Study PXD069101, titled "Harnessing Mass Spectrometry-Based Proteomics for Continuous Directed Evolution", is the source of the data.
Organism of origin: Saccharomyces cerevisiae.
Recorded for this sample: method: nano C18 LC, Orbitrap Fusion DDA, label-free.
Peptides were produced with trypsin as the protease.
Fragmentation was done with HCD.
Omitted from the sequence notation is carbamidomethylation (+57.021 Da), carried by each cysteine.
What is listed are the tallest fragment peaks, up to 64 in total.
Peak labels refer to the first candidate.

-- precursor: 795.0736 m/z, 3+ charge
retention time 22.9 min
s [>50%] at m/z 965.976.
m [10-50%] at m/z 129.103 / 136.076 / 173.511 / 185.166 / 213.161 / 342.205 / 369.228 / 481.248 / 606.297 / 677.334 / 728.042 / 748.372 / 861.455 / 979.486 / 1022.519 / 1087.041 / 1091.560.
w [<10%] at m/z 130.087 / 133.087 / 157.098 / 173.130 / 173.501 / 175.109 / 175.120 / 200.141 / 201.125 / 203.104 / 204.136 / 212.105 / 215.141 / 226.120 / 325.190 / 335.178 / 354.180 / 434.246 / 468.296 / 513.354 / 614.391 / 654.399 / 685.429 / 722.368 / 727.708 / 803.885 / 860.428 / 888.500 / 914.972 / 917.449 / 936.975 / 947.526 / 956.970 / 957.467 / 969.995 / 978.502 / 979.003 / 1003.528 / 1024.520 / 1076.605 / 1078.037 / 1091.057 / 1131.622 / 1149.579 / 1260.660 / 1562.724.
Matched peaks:
978.502 → y18++
1091.057 → y20++ +PQ
727.708 → y20+++
203.104 → b2 +TT
129.103 → y1-H2O
130.087 → y1-NH3
201.125 → y4-NH3++
969.995 → y18-NH3++
917.449 → b17-H2O++
175.109 → a2
979.003 → y18++ M+1
1091.560 → y20++ M+1
Suggested sequence: TTPQQWLALDHLSDTSGNGTLK (toss-up, 60%); else anything else (toss-up, 40%)
Neutral mass: 2382.199 Da